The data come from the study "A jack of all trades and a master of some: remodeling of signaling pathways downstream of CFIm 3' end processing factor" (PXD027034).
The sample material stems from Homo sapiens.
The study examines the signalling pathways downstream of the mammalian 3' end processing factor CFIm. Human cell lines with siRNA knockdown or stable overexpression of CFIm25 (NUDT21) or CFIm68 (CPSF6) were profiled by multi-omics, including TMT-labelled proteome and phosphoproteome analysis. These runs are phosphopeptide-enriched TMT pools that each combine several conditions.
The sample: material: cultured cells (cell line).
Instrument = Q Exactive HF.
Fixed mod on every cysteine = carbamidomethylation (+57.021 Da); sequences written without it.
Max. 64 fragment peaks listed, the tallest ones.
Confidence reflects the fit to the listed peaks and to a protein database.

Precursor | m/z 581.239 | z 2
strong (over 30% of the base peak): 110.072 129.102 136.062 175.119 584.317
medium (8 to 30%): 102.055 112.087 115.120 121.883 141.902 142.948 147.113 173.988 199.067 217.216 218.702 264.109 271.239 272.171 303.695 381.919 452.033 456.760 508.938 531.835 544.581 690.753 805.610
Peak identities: none made
First choice: no reliable match